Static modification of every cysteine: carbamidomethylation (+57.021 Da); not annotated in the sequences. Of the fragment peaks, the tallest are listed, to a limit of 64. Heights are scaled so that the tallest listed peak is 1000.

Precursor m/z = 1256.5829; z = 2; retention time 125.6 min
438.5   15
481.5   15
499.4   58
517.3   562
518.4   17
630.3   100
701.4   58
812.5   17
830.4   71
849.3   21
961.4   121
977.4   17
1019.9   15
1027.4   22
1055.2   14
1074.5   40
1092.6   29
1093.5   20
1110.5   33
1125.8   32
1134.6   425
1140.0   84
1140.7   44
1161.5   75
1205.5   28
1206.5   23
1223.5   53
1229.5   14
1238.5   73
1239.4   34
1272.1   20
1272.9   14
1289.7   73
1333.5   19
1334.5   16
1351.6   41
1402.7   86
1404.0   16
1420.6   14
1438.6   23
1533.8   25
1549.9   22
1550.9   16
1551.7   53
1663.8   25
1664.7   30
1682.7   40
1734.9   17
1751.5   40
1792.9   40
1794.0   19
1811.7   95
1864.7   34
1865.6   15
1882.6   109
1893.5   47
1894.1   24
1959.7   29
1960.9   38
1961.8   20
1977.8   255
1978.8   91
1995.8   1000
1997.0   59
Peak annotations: b17+ at 1995.8, y5+ at 517.3, y20++ at 1134.6, b17-H2O+ at 1977.8, y9+ at 961.4, y6+ at 630.3, b15+ at 1811.7, b17-H2O+ iso1 at 1978.8, y13+ at 1402.7, y11+ at 1161.5, y12+ at 1289.7, y8+ at 830.4, b17+ iso1 at 1997.0, y5-H2O+ at 499.4, y7+ at 701.4, b13+ at 1551.7, b10+ at 1223.5, b11+ at 1351.6, b14+ at 1682.7, y16+ at 1792.9, y10+ at 1074.5, b16-H2O+ at 1864.7, b9+ at 1110.5, b14-H2O+ at 1664.7, b10-H2O+ at 1205.5, y15+ at 1663.8, b12+ at 1438.6, y14+ at 1549.9, b7+ at 849.3, y16+ iso1 at 1794.0, b11-H2O+ at 1333.5, y5+ iso1 at 518.4, y14+ iso1 at 1550.9, b16-H2O+ iso1 at 1865.6, b12-H2O+ at 1420.6
Putative IDs:
1) DEPNYTENFIQSIMEAIPEGSK, confident
Modified residues: none
Molecular formula: C109H166N26O40S
Calculated mass: 2511.1475 Da
Precursor error: +1.5 ppm
Intensity explained: 81%
Backbone bonds with an ion: 13 of 21
Protein's organism: Saccharomyces cerevisiae
Stretches of unproven order: D1-E2, P3-T6, P18-K22

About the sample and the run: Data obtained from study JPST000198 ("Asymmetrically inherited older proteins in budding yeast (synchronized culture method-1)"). The sample comes from Saccharomyces cerevisiae. The study looks for older proteins that are asymmetrically kept by budding yeast mother cells during division. Cells were synchronized in G1 with alpha-factor mating pheromone, then grown through one cycle while newly made proteins were labelled with a stable isotope amino acid. Mother and daughter cells were then separated and analysed in three datasets, each split into fractions. Enzymatic digestion was performed using trypsin. Instrument | LTQ Orbitrap. Expect fragment mass errors of up to 0.5 m/z.